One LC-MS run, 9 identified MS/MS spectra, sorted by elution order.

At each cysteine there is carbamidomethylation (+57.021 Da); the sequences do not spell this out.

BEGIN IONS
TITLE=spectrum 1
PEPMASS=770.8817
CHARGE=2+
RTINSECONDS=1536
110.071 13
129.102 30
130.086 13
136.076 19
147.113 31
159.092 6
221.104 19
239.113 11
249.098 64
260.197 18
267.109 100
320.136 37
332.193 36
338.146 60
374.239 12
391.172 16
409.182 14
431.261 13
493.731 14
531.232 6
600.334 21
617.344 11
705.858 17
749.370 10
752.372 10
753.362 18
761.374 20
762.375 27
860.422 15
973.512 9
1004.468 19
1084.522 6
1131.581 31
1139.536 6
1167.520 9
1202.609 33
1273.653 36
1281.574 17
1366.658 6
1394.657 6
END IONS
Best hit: EHAAGTINEWVGQK with an M+1 precursor (strong)
Calculated monoisotopic mass: 1538.7478 Da; Cleavages seen: 10 of 13
Fragment annotation: 110.071 -> imm. H; 129.102 -> y1-H2O; 130.086 -> y1-NH3; 147.113 -> y1; 159.092 -> imm. W; 239.113 -> a2; 249.098 -> b2-H2O; 267.109 -> b2; 320.136 -> b3-H2O; 332.193 -> y3; 338.146 -> b3; 391.172 -> b4-H2O; 409.182 -> b4; 431.261 -> y4; 617.344 -> y5; 705.858 -> y13++; 761.374 -> p-H2O++; 860.422 -> y7; 973.512 -> y8; 1131.581 -> y10; 1202.609 -> y11; 1273.653 -> y12

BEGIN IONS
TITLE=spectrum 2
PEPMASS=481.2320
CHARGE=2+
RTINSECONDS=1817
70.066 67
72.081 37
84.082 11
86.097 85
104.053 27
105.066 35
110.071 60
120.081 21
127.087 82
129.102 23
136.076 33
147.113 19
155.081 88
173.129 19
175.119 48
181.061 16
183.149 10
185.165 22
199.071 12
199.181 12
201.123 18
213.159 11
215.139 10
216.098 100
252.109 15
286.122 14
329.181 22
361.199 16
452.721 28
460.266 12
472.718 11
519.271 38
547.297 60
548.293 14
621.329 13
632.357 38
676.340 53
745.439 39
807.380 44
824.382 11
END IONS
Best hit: GPMESVWR (very strong)
Calculated monoisotopic mass: 960.4487 Da; Cleavages seen: 7 of 7
Fragment annotation: 70.066 -> imm. P; 72.081 -> imm. V; 104.053 -> imm. M; 127.087 -> a2; 155.081 -> b2; 175.119 -> y1; 286.122 -> b3; 361.199 -> y2; 452.721 -> y7++; 460.266 -> y3; 472.718 -> p-NH3++; 547.297 -> y4; 676.340 -> y5; 807.380 -> y6

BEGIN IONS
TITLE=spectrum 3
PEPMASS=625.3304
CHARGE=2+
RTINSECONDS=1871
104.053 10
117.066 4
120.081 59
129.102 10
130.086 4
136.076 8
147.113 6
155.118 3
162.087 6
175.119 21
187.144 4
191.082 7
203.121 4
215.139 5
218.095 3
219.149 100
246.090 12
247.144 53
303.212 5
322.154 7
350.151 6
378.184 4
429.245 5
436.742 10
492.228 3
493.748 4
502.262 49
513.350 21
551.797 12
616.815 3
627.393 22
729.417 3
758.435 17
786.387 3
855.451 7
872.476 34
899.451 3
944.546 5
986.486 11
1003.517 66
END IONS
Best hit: FVMNMNPIKR (very strong)
Calculated monoisotopic mass: 1248.6471 Da; Cleavages seen: 8 of 9; Source protein: SMB domain-containing protein (PSYICH_LOCUS1891, A0A9P0CIX3); Taxon: Psylliodes chrysocephalus
Fragment annotation: 104.053 -> imm. M; 120.081 -> imm. F; 175.119 -> y1; 218.095 -> int. MN-CO; 219.149 -> a2; 246.090 -> int. MN; 247.144 -> b2; 303.212 -> y2; 378.184 -> b3; 436.742 -> y7++; 492.228 -> b4; 493.748 -> y8-NH3++; 502.262 -> y8++; 513.350 -> y4; 551.797 -> y9++; 616.815 -> p-NH3++; 627.393 -> y5; 758.435 -> y6; 855.451 -> y7-NH3; 872.476 -> y7; 986.486 -> y8-NH3; 1003.517 -> y8

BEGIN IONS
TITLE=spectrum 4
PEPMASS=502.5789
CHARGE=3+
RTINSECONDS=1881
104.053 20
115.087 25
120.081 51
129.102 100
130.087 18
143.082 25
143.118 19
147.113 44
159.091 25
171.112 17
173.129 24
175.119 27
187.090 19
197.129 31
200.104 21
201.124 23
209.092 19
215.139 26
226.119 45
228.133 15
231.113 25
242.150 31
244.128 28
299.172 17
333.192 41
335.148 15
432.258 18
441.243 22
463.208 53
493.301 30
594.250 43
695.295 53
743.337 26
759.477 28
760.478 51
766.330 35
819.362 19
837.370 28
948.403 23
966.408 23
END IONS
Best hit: AAVAGAVEAATMQCR (very strong)
Calculated monoisotopic mass: 1504.7126 Da; Cleavages seen: 11 of 14; Source protein: Pyrroline-5-carboxylate reductase (PSYICH_LOCUS8527, A0A9P0GCL4); Taxon: Psylliodes chrysocephalus
Fragment annotation: 104.053 -> imm. M; 115.087 -> a2; 143.082 -> b2; 175.119 -> y1; 200.104 -> int. AGA; 226.119 -> int. AAT-H2O; 228.133 -> int. VAG; 242.150 -> b3; 244.128 -> int. AAT; 299.172 -> int. AVAG; 335.148 -> y2; 441.243 -> b6; 463.208 -> y3; 594.250 -> y4; 695.295 -> y5; 766.330 -> y6; 819.362 -> y7-H2O; 837.370 -> y7; 948.403 -> y8-H2O; 966.408 -> y8

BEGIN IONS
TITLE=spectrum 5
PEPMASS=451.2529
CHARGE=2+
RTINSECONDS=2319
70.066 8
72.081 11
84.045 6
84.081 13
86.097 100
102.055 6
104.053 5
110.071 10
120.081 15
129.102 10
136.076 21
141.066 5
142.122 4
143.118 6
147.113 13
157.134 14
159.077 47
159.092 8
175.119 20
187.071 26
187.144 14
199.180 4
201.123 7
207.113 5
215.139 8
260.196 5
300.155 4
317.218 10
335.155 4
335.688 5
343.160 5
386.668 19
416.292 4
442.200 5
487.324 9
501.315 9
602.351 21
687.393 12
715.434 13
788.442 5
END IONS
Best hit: DALDAVGIK (very strong)
Calculated monoisotopic mass: 900.4916 Da; Cleavages seen: 6 of 8
Fragment annotation: 72.081 -> imm. V; 84.081 -> imm. K-NH3; 86.097 -> imm. L/I; 129.102 -> y1-H2O; 147.113 -> y1; 159.077 -> a2; 187.071 -> b2; 260.196 -> y2; 300.155 -> b3; 317.218 -> y3; 343.160 -> int. DAVG; 487.324 -> y5; 602.351 -> y6; 715.434 -> y7

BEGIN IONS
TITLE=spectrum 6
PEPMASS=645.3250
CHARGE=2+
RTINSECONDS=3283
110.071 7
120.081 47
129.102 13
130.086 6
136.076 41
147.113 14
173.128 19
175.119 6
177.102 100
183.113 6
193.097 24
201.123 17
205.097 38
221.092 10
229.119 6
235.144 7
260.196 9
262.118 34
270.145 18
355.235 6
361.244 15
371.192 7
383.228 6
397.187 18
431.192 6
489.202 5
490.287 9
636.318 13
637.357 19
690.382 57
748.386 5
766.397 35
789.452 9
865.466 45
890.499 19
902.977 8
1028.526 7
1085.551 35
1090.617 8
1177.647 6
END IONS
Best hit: GFGYVEFETLK (very strong)
Calculated monoisotopic mass: 1288.6340 Da; Cleavages seen: 9 of 10; Source protein: RRM domain-containing protein (PSYICH_LOCUS8909, A0A9P0D034); Taxon: Psylliodes chrysocephalus
Fragment annotation: 120.081 -> imm. F; 129.102 -> y1-H2O; 130.086 -> y1-NH3; 136.076 -> imm. Y; 147.113 -> y1; 177.102 -> a2; 193.097 -> int. GY-CO; 201.123 -> int. VE-CO; 205.097 -> b2; 221.092 -> int. GY; 229.119 -> int. VE; 260.196 -> y2; 262.118 -> b3; 361.244 -> y3; 490.287 -> y4; 636.318 -> p-H2O++; 637.357 -> y5; 748.386 -> y6-H2O; 766.397 -> y6; 865.466 -> y7; 1028.526 -> y8; 1085.551 -> y9

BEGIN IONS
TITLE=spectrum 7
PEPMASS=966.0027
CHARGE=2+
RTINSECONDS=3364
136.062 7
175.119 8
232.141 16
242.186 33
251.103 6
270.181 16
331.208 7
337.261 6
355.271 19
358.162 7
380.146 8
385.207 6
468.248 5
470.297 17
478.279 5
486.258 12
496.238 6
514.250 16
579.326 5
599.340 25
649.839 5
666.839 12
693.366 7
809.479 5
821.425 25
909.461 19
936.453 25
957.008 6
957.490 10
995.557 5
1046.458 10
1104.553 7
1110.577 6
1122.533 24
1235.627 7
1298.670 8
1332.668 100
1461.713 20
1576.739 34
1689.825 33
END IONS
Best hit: IKIDEPLWDQNTFVGR (very strong)
Calculated monoisotopic mass: 1929.9949 Da; Cleavages seen: 15 of 15; Source protein: Sidoreflexin (PSYICH_LOCUS7714, A0A9P0CYQ5); Taxon: Psylliodes chrysocephalus
Fragment annotation: 175.119 -> y1; 232.141 -> y2; 242.186 -> b2; 331.208 -> y3; 337.261 -> b3-H2O; 355.271 -> b3; 358.162 -> int. IDE; 470.297 -> b4; 478.279 -> y4; 486.258 -> int. KIDE; 579.326 -> y5; 599.340 -> b5; 666.839 -> y11++; 693.366 -> y6; 809.479 -> b7; 821.425 -> y7; 909.461 -> y15++; 936.453 -> y8; 957.008 -> p-H2O++; 957.490 -> p-NH3++; 995.557 -> b8; 1110.577 -> b9; 1122.533 -> y9; 1235.627 -> y10; 1332.668 -> y11; 1461.713 -> y12; 1576.739 -> y13; 1689.825 -> y14

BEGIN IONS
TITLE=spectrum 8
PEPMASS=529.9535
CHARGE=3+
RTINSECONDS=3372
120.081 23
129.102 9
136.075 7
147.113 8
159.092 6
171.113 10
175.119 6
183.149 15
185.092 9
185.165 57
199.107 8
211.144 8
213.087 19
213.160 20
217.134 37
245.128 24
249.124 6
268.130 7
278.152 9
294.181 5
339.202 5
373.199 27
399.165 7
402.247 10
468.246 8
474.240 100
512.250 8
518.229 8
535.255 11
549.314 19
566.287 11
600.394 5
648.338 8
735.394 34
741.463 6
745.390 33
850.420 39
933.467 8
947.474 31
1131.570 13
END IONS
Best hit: LVPFPTSTPIQEMK (very strong)
Calculated monoisotopic mass: 1586.8378 Da; Cleavages seen: 8 of 13; Source protein: Beta-ureidopropionase (PSYICH_LOCUS4799, A0A9P0G6J3); Taxon: Psylliodes chrysocephalus
Fragment annotation: 120.081 -> imm. F; 129.102 -> y1-H2O; 147.113 -> y1; 185.165 -> a2; 213.160 -> b2; 268.130 -> y4++; 278.152 -> y2; 339.202 -> int. PIQ; 373.199 -> y6++; 468.246 -> int. PIQE; 518.229 -> y4-NH3; 535.255 -> y4; 566.287 -> y10++; 648.338 -> y5; 745.390 -> y6; 933.467 -> y8; 1131.570 -> y10
Likely interfering peptide: IPDWFLNR/2 at m/z 530.78, with 175.119 -> y1; 211.144 -> b2; 402.247 -> y3; 512.250 -> b4; 549.314 -> y4; 735.394 -> y5; 850.420 -> y6; 947.474 -> y7

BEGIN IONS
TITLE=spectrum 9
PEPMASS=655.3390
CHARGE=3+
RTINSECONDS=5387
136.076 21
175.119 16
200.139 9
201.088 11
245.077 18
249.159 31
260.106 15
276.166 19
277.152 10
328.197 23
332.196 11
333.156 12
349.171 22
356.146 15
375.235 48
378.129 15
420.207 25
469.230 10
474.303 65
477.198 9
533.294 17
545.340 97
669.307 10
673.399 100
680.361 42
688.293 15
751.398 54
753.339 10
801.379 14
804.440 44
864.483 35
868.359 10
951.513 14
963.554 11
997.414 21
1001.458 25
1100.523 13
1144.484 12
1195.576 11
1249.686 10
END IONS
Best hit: FGQPEEIAEVIAFLASDK (very strong)
Calculated monoisotopic mass: 1962.9939 Da; Cleavages seen: 10 of 17; Source protein: (3R)-3-hydroxyacyl-CoA dehydrogenase (PSYICH_LOCUS10831, A0A9P0D606); Taxon: Psylliodes chrysocephalus
Fragment annotation: 332.196 -> int. IAF; 333.156 -> b3; 349.171 -> y3; 356.146 -> int. PEE; 420.207 -> y4; 469.230 -> int. PEEI; 533.294 -> y5; 669.307 -> int. PEEIAE; 680.361 -> y6; 688.293 -> b6; 751.398 -> y7; 801.379 -> b7; 864.483 -> y8; 963.554 -> y9; 1001.458 -> b9; 1100.523 -> b10

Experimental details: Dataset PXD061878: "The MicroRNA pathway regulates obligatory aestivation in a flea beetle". The sample comes from Psylliodes chrysocephalus. The sample: material: whole body, adult females (pool of 4). The proteins underwent trypsin digestion. Run on Q Exactive, fragmented with HCD.